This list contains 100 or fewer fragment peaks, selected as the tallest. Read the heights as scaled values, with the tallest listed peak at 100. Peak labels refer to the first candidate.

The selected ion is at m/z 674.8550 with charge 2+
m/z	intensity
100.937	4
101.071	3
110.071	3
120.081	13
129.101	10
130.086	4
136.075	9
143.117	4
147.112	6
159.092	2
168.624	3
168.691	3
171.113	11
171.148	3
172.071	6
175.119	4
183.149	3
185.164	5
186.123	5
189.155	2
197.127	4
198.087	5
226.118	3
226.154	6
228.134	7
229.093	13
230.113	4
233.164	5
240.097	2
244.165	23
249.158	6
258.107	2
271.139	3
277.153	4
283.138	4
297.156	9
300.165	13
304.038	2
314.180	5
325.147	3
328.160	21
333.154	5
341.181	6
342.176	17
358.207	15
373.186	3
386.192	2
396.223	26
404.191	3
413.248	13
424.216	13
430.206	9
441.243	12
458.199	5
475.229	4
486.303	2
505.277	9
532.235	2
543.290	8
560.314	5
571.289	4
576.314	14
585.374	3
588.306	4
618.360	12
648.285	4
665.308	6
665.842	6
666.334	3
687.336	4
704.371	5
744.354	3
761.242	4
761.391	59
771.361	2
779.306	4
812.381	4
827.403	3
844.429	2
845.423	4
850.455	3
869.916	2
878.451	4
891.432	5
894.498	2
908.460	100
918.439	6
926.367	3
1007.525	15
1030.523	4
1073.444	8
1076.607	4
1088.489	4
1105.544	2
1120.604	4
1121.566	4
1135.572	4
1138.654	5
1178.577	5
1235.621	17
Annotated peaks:
y1 +K	147.112
y2 +P	244.165
y3 +N	358.207
y4 +F	505.277
y5 +A	576.314
y6 +Q	704.371
y7 +G	761.391
y8 +F	908.460
y9 +V	1007.525
y10 +N	1121.566
y11 +G	1178.577
y12 +G	1235.621
b2 +IG	171.113
b3 +G	228.134
b4 +N	342.176
b5 +V	441.243
b6 +F	588.306
b9 +GQA	844.429
b11 +FN	1105.544
y1-H2O	129.101
y1-NH3	130.086
y2-H2O	226.154
y3-NH3	341.181
y6-NH3	687.336
y8-NH3	891.432
b4-NH3	325.147
b5-NH3	424.216
b6-NH3	571.289
b9-NH3	827.403
a2	143.117
a4	314.180
a5	413.248
a6	560.314
prec-H2O²⁺	665.842
prec-NH3²⁺	666.334
int. GN	172.071
int. GGN	229.093
int. GNV	271.139
int. GGNV	328.160
int. FGQ	333.154
int. FGQA	404.191
int. AFNP	430.206
Q immonium	101.071
F immonium	120.081
Call: IGGNVFGQAFNPK
Chance of being right: 0.99
Competing matches: nothing close
Modified residues: none
Formula: C62H93N17O17
Precursor mass error: +1.4 ppm
Matched intensity: 66%
Backbone bonds with an ion: 12 of 12
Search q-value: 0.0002
Stretches of unproven order: none

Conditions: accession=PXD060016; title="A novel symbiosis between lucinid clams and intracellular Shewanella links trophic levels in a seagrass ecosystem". Metaproteomic study of gill tissue from the lucinid clam Loripes orbiculatus collected in intertidal seagrass meadows at two sites, characterising the sulfur-oxidizing symbiont and a novel intracellular Shewanella symbiont. Twenty specimens (10 per site) were analysed. Sample conditions: organism: Loripes orbiculatus with symbionts (Candidatus Thiodiazotropha taylori, Shewanella sp.); material: gill tissue; setting: intertidal seagrass sediment. Peptides were produced with trypsin as the protease. Mass spectrometer Q Exactive HF, fragmentation HCD.